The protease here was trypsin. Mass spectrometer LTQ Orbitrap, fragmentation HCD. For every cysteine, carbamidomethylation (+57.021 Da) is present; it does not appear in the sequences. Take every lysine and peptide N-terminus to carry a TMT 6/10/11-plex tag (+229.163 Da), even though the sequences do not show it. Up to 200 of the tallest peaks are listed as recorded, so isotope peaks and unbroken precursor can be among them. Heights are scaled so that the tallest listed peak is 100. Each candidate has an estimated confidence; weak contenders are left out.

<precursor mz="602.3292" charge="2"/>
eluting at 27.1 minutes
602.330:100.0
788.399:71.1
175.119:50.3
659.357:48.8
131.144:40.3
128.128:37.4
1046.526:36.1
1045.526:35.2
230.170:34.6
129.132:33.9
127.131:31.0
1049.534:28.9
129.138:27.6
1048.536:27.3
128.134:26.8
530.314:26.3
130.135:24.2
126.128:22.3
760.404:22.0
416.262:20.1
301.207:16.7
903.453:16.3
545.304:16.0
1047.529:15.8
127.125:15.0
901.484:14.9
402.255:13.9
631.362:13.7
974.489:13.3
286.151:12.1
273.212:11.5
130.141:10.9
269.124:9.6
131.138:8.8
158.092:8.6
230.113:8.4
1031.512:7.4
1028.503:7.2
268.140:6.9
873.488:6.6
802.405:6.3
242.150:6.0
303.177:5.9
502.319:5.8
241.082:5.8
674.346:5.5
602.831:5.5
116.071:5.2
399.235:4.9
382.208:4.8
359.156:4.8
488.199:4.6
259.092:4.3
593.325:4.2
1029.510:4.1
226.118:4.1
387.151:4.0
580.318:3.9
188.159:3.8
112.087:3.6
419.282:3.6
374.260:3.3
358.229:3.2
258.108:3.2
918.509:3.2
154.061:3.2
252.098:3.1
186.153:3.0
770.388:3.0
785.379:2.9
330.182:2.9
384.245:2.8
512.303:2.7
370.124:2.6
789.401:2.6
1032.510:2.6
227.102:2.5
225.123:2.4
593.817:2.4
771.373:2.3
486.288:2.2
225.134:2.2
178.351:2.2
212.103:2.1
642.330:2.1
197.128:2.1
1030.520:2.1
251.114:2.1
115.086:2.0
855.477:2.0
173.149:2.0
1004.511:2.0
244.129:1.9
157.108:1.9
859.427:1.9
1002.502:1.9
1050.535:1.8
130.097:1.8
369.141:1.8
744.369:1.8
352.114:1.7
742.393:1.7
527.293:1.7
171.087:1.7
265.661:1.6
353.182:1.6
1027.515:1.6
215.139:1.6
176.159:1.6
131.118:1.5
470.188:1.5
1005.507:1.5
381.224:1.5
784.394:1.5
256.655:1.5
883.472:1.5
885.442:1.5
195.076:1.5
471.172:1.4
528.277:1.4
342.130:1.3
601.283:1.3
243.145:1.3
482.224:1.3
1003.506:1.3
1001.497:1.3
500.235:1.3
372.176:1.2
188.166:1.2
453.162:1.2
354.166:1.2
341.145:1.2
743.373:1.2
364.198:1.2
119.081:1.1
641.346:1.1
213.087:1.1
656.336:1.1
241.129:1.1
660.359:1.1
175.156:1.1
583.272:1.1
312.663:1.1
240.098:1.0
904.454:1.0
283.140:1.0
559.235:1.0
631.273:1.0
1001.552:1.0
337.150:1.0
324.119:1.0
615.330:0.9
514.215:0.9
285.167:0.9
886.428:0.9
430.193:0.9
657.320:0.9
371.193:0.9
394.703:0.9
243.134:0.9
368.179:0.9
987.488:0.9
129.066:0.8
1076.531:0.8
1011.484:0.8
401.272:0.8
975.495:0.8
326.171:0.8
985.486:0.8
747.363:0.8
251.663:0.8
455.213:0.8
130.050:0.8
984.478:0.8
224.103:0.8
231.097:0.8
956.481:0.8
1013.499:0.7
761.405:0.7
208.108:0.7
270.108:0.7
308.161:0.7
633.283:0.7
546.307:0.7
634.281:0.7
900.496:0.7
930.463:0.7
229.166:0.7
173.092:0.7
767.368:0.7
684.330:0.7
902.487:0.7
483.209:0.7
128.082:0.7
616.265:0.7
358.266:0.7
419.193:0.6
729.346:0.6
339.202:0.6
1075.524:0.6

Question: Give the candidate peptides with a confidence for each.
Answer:
1. ATQEELQR (prob. 99%)

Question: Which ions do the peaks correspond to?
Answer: p^2+ = 602.330, b5 = 788.399, y1 = 175.119, b4 = 659.357, reporter ion = 131.144, reporter ion = 128.128, tag ion = 230.170, reporter ion = 129.132, reporter ion = 127.131, reporter ion = 129.138, reporter ion = 128.134, b3 = 530.314, reporter ion = 130.135, reporter ion = 126.128, a5 = 760.404, y3 = 416.262, b1 = 301.207, y7 = 903.453, y4 = 545.304, reporter ion = 127.125, b6 = 901.484, b2 = 402.255, a4 = 631.362, y2-17 = 286.151, a1 = 273.212, reporter ion = 130.141, reporter ion = 131.138, y1-17 = 158.092, internal TQ = 230.113, a6 = 873.488, y6 = 802.405, internal LQ = 242.150, y2 = 303.177, a3 = 502.319, internal EE-18 = 241.082, y5 = 674.346, p^2+ isotope = 602.831, y3-17 = 399.235, internal TQE = 359.156, internal TQEE = 488.199, internal EE = 259.092, p-18^2+ = 593.325, internal QEE = 387.151, immonium R-17 = 112.087, a2 = 374.260, internal QE = 258.108, b5-18 = 770.388, y6-17 = 785.379, b2-18 = 384.245, b3-18 = 512.303, b5 isotope = 789.401, internal EL-18 = 225.123, p-17^2+ = 593.817, b5-17 = 771.373, internal TQ-18 = 212.103, b4-17 = 642.330, y1-18 = 157.108, internal QEE-18 = 369.141, y4-18 = 527.293, internal ELQ-18 = 353.182, internal EL-28 = 215.139, y6-18 = 784.394, b6-18 = 883.472, y7-18 = 885.442, y4-17 = 528.277, internal QEEL = 500.235, internal EEL = 372.176, internal EEL-18 = 354.166, internal TQE-18 = 341.145, b4-18 = 641.346, y5-18 = 656.336, b4 isotope = 660.359, internal QE-18 = 240.098, y7 isotope = 904.454, y2-18 = 285.167, y7-17 = 886.428, y5-17 = 657.320, internal ELQ = 371.193, internal EL = 243.134, internal EE-28 = 231.097, a5 isotope = 761.405, y4 isotope = 546.307, b6 isotope = 902.487

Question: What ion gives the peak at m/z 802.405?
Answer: m/z 802.405 is identified as y6, representing the last 6 residues (QEELQR), charge 1+.

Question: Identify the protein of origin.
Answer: Epidermal growth factor receptor kinase substrate 8-like protein 1 (EPS8L1, Q8TE68, Homo sapiens), residues 172 to 179.